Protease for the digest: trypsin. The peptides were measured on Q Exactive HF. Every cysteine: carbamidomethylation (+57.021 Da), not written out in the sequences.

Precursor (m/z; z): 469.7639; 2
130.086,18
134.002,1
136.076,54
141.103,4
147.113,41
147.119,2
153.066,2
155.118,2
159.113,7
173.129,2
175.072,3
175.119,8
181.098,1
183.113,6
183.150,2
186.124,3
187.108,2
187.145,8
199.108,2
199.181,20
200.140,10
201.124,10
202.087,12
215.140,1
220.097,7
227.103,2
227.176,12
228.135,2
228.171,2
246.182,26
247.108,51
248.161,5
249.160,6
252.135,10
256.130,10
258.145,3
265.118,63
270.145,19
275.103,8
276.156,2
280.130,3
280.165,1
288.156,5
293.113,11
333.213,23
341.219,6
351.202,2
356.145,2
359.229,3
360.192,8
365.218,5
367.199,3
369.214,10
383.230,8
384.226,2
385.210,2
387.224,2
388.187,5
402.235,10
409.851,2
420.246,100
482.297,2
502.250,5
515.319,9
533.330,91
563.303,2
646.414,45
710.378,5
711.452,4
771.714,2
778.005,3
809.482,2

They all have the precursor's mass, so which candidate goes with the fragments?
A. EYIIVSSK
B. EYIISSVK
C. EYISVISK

Select B (EYIISSVK).

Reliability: confident
Annotated peaks: 420.246 [y4], 533.330 [y5], 265.118 [a2], 136.076 [immonium Y], 646.414 [y6], 147.113 [y1], 246.182 [y2], 333.213 [y3], 199.181 [internal-II-CO], 270.145 [internal-ISS-H2O], 130.086 [y1-NH3], 227.176 [internal-II], 293.113 [b2], 201.124 [internal-IS], 402.235 [y4-H2O], 515.319 [y5-H2O], 275.103 [b2-H2O], 159.113 [internal-SV-CO], 183.113 [internal-IS-H2O], 388.187 [b3-H2O], 288.156 [internal-ISS], 175.072 [internal-SS], 228.171 [y2-H2O], 387.224 [internal-ISSV], 187.108 [internal-SV], 809.482 [y7], 173.129 [internal-IS-CO]